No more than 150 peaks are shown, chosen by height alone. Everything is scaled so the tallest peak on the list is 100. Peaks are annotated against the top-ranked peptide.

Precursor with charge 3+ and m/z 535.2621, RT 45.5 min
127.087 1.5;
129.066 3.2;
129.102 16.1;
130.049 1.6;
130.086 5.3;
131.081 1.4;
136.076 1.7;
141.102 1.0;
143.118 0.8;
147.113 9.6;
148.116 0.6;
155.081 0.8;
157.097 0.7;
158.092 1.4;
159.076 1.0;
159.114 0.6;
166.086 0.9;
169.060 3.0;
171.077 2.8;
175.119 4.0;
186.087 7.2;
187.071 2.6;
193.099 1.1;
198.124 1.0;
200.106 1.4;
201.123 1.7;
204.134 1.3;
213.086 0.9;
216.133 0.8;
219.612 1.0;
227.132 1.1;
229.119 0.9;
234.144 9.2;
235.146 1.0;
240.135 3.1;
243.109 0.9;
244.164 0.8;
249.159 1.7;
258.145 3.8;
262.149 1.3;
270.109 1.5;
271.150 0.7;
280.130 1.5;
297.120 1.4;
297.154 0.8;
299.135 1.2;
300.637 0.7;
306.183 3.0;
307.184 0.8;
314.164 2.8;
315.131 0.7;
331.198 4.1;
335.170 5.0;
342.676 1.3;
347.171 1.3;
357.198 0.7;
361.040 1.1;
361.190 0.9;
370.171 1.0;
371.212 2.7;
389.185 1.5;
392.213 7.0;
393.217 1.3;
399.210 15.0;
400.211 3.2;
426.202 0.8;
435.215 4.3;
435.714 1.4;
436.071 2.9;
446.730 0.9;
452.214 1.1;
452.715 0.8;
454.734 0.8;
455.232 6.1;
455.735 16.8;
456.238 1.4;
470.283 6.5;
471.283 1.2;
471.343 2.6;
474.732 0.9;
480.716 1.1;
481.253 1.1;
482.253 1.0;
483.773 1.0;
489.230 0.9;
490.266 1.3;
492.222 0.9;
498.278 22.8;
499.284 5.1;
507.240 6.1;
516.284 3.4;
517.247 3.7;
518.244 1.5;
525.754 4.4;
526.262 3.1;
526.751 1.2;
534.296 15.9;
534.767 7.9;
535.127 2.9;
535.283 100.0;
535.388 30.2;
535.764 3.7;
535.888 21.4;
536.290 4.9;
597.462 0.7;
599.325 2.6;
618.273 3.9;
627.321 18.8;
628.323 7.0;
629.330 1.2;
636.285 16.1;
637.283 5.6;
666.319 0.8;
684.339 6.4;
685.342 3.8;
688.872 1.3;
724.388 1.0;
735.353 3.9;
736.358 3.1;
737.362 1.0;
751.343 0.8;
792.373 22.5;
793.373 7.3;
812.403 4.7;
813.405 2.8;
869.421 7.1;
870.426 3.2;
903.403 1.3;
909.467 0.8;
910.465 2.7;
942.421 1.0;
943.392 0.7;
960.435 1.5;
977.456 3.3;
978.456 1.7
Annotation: y1-H2O 129.102 | y1-NH3 130.086 | internal GT-CO 131.081 | y1 147.113 | y1 iso1 148.116 | internal GV 157.097 | internal GQ-CO 158.092 | internal GT 159.076 | internal EG-H2O 169.060 | internal GQ 186.087 | internal EG 187.071 | b3++ 200.106 | internal VE-CO 201.123 | y2-H2O 216.133 | internal VE 229.119 | y2 234.144 | y2 iso1 235.146 | internal GQG 243.109 | b2 271.150 | internal EGQ-H2O 297.120 | b5++ 314.164 | internal EGQ 315.131 | b6++ 342.676 | a3 371.212 | y4 392.213 | y4 iso1 393.217 | b3 399.210 | b3 iso1 400.211 | b8++ 435.215 | b8++ iso1 435.714 | a4 470.283 | a4 iso1 471.283 | y10-NH3++ 480.716 | b4-NH3 481.253 | y10++ 489.230 | b4 498.278 | b4 iso1 499.284 | y5 507.240 | a5 599.325 | y6-H2O 618.273 | b5 627.321 | b5 iso1 628.323 | b5 iso2 629.330 | y6 636.285 | y6 iso1 637.283 | b6 684.339 | b6 iso1 685.342 | y7 735.353 | y7 iso1 736.358 | y7 iso2 737.362 | y8 792.373 | y8 iso1 793.373 | b7 812.403 | b7 iso1 813.405 | b8 869.421 | b8 iso1 870.426 | y9-NH3 903.403 | y10-NH3 960.435 | y10 977.456 | y10 iso1 978.456
Proposed peptides:
1) [+57.0215]-RGQVEGQGVEDGTSK | 75%
2) other | 25%
Precursor neutral mass: 1602.764 Da

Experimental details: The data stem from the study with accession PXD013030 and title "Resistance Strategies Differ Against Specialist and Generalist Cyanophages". Cleavage enzyme: trypsin. Instrument = Q Exactive; fragmentation = HCD.